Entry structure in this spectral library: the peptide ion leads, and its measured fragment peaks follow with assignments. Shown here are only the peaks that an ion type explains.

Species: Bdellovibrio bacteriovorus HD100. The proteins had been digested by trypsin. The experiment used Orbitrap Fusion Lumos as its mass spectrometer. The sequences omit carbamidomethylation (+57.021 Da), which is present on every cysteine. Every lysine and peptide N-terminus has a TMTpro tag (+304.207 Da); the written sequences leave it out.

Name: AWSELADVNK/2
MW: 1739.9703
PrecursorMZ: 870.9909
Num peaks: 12
305.215 68 cleaved tag
376.251 89 b(1)
451.321 100 y(1)
548.333 32 y(2)-NH3
562.334 41 b(2)
565.360 54 y(2)
664.430 98 y(3)
778.407 88 b(4)
850.497 56 y(5)
891.489 40 b(5)
962.521 51 b(6)
1077.557 90 b(7)
Confidence in the match: secure

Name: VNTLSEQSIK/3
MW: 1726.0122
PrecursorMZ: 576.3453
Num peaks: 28
217.082 8 internal-SE
305.214 11 cleaved tag
376.288 5 a(1)
381.245 5 y(4)-H2O++
404.283 16 b(1)
451.320 100 y(1)
518.326 26 b(2)
564.404 29 y(2)
591.378 8 a(3)
601.363 14 b(3)-H2O
619.373 65 b(3)
633.424 3 y(3)-H2O
651.436 34 y(3)
704.462 6 a(4)
714.448 5 b(4)-H2O
732.457 26 b(4)
761.484 3 y(4)-H2O
762.468 6 y(4)-NH3
779.496 6 y(4)
801.478 13 b(5)-H2O
819.489 14 b(5)
908.537 2 y(5)
920.536 2 a(6)
930.518 3 b(6)-H2O
948.534 9 b(6)
977.553 1 y(6)-H2O
995.569 2 y(6)
1145.609 4 b(8)-H2O
Confidence in the match: secure